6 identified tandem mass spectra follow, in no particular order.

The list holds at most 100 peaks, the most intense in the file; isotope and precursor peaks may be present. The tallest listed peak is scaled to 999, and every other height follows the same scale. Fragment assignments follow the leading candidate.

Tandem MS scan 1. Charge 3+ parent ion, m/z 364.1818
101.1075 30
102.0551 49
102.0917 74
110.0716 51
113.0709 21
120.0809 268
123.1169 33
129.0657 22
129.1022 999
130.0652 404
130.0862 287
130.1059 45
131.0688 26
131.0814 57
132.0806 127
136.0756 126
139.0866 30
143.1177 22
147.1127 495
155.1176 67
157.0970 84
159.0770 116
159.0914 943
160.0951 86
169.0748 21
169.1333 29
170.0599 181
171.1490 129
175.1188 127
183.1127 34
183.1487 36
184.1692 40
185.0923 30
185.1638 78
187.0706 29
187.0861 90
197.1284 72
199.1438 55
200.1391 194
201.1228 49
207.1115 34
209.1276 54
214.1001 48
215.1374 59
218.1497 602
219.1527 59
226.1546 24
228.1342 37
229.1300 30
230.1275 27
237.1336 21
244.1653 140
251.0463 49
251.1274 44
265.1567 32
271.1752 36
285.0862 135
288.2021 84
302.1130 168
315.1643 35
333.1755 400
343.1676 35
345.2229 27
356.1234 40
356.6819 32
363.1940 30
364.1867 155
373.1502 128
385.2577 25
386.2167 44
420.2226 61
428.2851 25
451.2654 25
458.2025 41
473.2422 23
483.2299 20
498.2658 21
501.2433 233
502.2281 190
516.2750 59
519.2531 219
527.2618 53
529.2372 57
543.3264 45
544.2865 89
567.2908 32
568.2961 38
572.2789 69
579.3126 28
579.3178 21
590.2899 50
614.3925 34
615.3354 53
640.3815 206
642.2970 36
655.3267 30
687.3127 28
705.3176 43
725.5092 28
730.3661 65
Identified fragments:
147.1127 y1
218.1497 y2
333.1755 y3
519.2531 y4
590.2899 y5
705.3176 y6
200.1391 b2
386.2167 b3
501.2433 b4
251.1274 b4^2
572.2789 b5
129.1022 y1-H2O
130.0862 y1-NH3
201.1228 y2-NH3
315.1643 y3-H2O
502.2281 y4-NH3
687.3127 y6-H2O
183.1127 b2-NH3
483.2299 b4-H2O
544.2865 a5
159.0770 DA-CO internal
187.0706 DA internal
302.1130 WD internal
373.1502 WDA internal
101.1075 immonium K
159.0914 immonium W
130.1059 y1-H2O isotope
160.0951 immonium W isotope
219.1527 y2 isotope
Leading candidate: AKWDAWDAK
How sure: firm
Calculated monoisotopic mass: 1089.5243 Da | From protein: Acyl-CoA-binding protein (dbi, Q6P5L2) | Location: 54-62 | Species: Danio rerio | Precursor neutral mass: 1089.524 Da

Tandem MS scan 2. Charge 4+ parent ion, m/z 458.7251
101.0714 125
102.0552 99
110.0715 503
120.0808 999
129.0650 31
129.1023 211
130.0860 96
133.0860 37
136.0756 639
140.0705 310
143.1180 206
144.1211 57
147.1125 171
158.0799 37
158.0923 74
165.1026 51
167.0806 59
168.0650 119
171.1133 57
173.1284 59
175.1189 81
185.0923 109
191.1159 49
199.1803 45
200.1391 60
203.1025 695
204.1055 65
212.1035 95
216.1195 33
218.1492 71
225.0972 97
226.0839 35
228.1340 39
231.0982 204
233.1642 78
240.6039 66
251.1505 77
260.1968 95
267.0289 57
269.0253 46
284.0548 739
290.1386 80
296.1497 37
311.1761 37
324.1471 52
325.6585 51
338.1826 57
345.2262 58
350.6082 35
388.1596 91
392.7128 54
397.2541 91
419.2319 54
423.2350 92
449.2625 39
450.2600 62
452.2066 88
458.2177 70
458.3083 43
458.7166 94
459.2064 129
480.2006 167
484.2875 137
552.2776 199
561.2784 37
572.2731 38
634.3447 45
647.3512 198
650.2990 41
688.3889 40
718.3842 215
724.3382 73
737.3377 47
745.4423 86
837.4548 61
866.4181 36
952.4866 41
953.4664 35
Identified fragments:
147.1125 y1
260.1968 y2
397.2541 y3
484.2875 y4
647.3512 y5
718.3842 y6
952.4866 y8
231.0982 b2
129.1023 y1-H2O
130.0860 y1-NH3
203.1025 a2
143.1180 VA-CO internal
171.1133 VA internal
212.1035 PN internal
225.0972 SH internal
251.1505 HI internal
338.1826 SHI internal
388.1596 YSH internal
480.2006 PNMH internal
102.0552 immonium E
110.0715 immonium H
120.0808 immonium F
136.0756 immonium Y
144.1211 VA-CO internal isotope
204.1055 a2 isotope
Leading candidate: TEPNMHVASFAYSHIK
How sure: firm
Calculated monoisotopic mass: 1830.8723 Da | Precursor neutral mass: 1830.871 Da

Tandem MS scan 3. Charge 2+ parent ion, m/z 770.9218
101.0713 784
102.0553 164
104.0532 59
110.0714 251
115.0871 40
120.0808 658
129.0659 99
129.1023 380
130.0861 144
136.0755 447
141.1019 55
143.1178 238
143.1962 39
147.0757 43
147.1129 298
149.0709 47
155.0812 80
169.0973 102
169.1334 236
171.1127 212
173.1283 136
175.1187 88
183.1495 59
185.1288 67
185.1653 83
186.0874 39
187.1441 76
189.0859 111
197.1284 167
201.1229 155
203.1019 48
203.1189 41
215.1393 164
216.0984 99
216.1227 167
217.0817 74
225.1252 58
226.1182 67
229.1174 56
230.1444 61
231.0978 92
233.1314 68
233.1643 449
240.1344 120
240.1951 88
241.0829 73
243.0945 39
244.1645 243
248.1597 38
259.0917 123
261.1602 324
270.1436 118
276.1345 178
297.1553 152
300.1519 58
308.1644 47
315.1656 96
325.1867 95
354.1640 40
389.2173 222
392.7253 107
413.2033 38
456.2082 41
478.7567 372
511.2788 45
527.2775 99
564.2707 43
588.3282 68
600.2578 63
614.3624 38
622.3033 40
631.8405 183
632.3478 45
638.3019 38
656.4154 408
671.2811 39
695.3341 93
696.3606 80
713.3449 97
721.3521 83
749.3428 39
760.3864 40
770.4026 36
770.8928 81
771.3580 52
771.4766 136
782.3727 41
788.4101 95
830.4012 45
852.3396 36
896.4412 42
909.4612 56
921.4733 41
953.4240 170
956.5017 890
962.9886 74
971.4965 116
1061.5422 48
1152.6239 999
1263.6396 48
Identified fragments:
147.1129 y1
244.1645 y2
588.3282 y6
788.4101 y8
956.5017 y10
478.7567 y10^2
1152.6239 y12
261.1602 b2
389.2173 b3
129.1023 y1-H2O
130.0861 y1-NH3
1263.6396 y13-NH3
631.8405 y13-H2O^2
233.1643 a2
240.1344 PAA internal
325.1867 QPV internal
101.0713 immonium Q
102.0553 immonium E
120.0808 immonium F
632.3478 y13-H2O^2 isotope
Leading candidate: IFQPVPAAEGSSLPK
How sure: firm
Calculated monoisotopic mass: 1539.8297 Da | From protein: Death-inducer obliterator 1 (dido1, A1A5T6) | Location: 362-376 | Species: Danio rerio | Precursor neutral mass: 1539.829 Da

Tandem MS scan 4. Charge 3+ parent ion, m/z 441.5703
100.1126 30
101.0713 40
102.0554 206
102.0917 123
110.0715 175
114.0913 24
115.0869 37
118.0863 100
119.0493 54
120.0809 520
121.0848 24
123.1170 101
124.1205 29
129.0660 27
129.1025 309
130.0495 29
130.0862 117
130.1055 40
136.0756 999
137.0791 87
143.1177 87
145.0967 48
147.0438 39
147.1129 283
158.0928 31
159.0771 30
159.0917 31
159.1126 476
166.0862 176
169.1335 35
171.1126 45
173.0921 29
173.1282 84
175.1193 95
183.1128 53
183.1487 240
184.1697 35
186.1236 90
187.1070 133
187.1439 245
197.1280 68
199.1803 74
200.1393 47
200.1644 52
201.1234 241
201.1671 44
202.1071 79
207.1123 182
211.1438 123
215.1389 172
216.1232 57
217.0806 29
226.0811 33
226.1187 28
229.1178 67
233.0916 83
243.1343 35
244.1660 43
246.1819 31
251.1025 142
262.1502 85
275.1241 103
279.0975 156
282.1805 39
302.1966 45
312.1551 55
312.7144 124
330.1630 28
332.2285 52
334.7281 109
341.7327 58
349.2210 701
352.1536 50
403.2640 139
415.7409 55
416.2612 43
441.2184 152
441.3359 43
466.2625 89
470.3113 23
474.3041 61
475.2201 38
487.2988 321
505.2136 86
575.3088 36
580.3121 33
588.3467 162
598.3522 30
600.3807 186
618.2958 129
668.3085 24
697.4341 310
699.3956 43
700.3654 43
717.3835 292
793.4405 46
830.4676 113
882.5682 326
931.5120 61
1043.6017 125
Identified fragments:
147.1129 y1
332.2285 y3
403.2640 y4
474.3041 y5
588.3467 y6
717.3835 y7
830.4676 y8
415.7409 y8^2
931.5120 y9
466.2625 y9^2
580.3121 y11^2
279.0975 b2
129.1025 y1-H2O
130.0862 y1-NH3
700.3654 y7-NH3
475.2201 b4-H2O
251.1025 a2
312.1551 DLT-H2O internal
330.1630 DLT internal
102.0554 immonium E
136.0756 immonium Y
130.1055 y1-H2O isotope
137.0791 immonium Y isotope
Leading candidate: YDLTLENAAGKK
How sure: firm
Calculated monoisotopic mass: 1321.6878 Da | From protein: Titin isoform X1 (ttn.1, A0AC58GHJ4) | Location: 15168-15179 | Species: Danio rerio | Precursor neutral mass: 1321.689 Da

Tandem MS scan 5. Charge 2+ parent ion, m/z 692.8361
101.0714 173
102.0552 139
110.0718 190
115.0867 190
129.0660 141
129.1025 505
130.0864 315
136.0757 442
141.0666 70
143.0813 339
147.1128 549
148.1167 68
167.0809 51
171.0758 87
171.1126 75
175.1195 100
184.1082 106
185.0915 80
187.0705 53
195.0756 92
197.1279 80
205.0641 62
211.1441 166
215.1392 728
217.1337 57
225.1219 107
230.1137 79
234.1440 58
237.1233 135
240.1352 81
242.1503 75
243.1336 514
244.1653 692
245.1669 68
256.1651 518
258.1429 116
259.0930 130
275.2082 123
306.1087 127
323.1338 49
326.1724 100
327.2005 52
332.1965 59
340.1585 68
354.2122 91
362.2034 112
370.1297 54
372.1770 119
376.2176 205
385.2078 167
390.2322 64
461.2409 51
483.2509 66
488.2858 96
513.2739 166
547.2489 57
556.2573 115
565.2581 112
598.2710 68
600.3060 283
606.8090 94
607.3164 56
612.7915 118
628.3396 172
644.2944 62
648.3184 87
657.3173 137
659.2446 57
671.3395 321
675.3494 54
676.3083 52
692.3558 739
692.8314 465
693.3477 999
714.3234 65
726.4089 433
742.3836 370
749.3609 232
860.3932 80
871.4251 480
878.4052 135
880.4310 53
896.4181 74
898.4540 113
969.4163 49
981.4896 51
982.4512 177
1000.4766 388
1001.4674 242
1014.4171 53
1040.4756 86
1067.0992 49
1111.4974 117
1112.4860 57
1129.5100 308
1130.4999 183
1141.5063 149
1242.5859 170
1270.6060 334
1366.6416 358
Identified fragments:
147.1128 y1
376.2176 y3
513.2739 y4
600.3060 y5
671.3395 y6
742.3836 y7
871.4251 y8
1000.4766 y9
1129.5100 y10
565.2581 y10^2
1242.5859 y11
657.3173 y12^2
143.0813 b2
256.1651 b3
385.2078 b4
714.3234 b7
129.1025 y1-H2O
130.0864 y1-NH3
258.1429 y2-NH3
982.4512 y9-H2O
1111.4974 y10-H2O
1112.4860 y10-NH3
556.2573 y10-H2O^2
612.7915 y11-H2O^2
648.3184 y12-H2O^2
115.0867 a2
230.1137 AAS internal
372.1770 LEE internal
101.0714 immonium Q
102.0552 immonium E
110.0718 immonium H
148.1167 y1 isotope
Leading candidate: AALEEEAASHTQK
How sure: firm
Calculated monoisotopic mass: 1383.6630 Da | From protein: Sperm-associated antigen 7 homolog (spag7, Q7SYJ9) | Location: 142-154 | Species: Danio rerio | Precursor neutral mass: 1383.658 Da

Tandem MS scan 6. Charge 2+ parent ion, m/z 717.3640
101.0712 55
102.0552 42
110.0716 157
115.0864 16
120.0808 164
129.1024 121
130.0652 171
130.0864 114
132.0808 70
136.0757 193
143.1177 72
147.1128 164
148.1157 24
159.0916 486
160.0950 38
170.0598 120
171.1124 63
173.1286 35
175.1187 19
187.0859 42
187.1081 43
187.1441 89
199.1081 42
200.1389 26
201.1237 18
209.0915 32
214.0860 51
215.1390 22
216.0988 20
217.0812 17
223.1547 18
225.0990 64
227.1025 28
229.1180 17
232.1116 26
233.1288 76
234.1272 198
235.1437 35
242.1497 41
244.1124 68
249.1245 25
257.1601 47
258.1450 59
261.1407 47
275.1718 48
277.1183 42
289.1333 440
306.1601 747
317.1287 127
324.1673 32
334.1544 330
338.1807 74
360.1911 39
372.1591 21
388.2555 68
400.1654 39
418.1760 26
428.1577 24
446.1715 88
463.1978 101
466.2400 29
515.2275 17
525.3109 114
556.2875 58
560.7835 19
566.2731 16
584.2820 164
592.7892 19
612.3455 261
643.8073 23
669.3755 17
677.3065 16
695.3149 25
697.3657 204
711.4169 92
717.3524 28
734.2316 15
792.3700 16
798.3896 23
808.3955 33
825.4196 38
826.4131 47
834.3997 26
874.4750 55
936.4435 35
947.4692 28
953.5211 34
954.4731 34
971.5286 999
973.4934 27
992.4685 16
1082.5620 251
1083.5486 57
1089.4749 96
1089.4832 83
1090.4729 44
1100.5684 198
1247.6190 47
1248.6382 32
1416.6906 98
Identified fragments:
147.1128 y1
275.1718 y2
388.2555 y3
525.3109 y4
612.3455 y5
711.4169 y6
874.4750 y7
971.5286 y8
1100.5684 y9
334.1544 b2
463.1978 b3
129.1024 y1-H2O
130.0864 y1-NH3
257.1601 y2-H2O
258.1450 y2-NH3
953.5211 y8-H2O
1082.5620 y9-H2O
1083.5486 y9-NH3
306.1601 a2
187.1081 VS internal
199.1081 EP-CO internal
209.0915 EP-H2O internal
225.0990 SH internal
227.1025 EP internal
242.1497 IQ internal
249.1245 FE-CO internal
277.1183 FE internal
324.1673 VSH internal
338.1807 SHI internal
360.1911 PYV internal
466.2400 SHIQ internal
584.2820 PYVSH internal
697.3657 PYVSHI internal
101.0712 immonium Q
102.0552 immonium E
110.0716 immonium H
120.0808 immonium F
136.0757 immonium Y
159.0916 immonium W
148.1157 y1 isotope
160.0950 immonium W isotope
Leading candidate: WFEPYVSHIQK
How sure: firm
Calculated monoisotopic mass: 1432.7139 Da | From protein: Apolipoprotein Ea (apoea, Q503V2) | Location: 250-260 | Species: Danio rerio | Precursor neutral mass: 1432.713 Da

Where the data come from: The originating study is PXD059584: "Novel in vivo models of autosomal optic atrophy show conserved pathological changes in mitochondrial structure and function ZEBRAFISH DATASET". The sample derives from Danio rerio. The study tests how loss of Opa1, the gene behind autosomal optic atrophy, affects mitochondrial proteins in vivo, using zebrafish opa1 crispant larvae. Heads of opa1 crispant and buffer-injected control larvae at about 123 hours post fertilisation were compared by label-free proteomics. Proteolysis was carried out with trypsin. For these measurements the instrument was Q Exactive. The peak lists were processed by MaxQuant, which moves fragments of known charge to their 1+ m/z.